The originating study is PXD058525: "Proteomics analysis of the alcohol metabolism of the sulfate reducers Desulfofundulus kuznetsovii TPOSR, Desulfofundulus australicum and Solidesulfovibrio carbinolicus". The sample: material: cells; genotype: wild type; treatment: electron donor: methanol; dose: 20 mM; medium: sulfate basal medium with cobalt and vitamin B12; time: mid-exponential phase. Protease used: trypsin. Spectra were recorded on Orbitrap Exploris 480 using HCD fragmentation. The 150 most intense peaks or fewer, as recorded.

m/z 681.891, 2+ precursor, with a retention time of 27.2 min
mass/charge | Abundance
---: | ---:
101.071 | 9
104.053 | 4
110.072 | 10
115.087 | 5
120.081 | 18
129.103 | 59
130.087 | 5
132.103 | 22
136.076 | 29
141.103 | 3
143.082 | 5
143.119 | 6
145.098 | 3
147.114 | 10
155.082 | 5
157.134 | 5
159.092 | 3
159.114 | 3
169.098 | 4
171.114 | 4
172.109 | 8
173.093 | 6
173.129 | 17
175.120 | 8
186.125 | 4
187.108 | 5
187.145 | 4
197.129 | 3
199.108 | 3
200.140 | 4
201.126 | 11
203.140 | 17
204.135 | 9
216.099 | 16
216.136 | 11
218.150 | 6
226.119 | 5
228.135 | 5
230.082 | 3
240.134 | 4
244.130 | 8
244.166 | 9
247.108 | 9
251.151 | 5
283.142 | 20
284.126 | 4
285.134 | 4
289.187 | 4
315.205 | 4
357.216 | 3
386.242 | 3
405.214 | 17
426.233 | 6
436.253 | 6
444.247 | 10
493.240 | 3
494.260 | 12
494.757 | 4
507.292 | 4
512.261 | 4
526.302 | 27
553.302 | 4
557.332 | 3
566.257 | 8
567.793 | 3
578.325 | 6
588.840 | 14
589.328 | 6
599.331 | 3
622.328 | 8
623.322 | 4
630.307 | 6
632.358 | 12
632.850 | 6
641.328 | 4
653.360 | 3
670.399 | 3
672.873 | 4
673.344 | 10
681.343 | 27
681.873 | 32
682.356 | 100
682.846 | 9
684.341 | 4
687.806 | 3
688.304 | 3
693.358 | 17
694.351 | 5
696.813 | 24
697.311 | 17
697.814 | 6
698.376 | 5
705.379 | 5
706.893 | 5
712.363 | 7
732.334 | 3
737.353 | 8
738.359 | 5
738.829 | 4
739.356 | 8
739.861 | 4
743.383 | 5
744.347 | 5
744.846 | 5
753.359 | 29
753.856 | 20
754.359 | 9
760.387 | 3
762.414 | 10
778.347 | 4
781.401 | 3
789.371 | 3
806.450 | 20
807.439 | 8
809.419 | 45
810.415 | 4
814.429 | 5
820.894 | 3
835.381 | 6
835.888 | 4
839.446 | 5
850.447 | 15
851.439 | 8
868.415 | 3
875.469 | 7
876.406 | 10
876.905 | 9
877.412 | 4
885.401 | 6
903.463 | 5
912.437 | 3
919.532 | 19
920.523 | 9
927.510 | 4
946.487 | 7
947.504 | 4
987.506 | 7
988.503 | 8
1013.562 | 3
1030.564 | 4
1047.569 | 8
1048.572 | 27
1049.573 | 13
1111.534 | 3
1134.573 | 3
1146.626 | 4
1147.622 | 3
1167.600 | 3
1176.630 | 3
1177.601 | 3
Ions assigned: y1 +K (147.114); y2 +A (218.150); y3 +A (289.187); y4 +F (436.253); y5 +A (507.292); y6 +A (578.325); y7 +D (693.358); y8 +L (806.450); y9 +L (919.532); y10 +E (1048.572); y11 2+ +K (588.840); y12 2+ +S (632.358); b2 +VS (187.108); b3 +K (315.205); b4 +E (444.247); b5 +L (557.332); b9 (927.510); y1-H2O (129.103); y1-NH3 (130.087); y2-H2O (200.140); y2-NH3 (201.126); y10-H2O (1030.564); b2-H2O (169.098); b4-H2O (426.233); b8-NH3 (839.446); a2 (159.114); precursor-H2O 2+ (672.873); imm F (120.081); y10 iso1 (1049.573)
Putative peptide: VSKELLDAAFAAK
Confidence: 0.99
Modified residues: none
Molecular formula: C62H103N15O19
Bond coverage: 12 of 12
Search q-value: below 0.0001
Protein: Chemotaxis protein CheA (C3Y92_01645, A0A4V0YQE4)
Protein positions: 82-94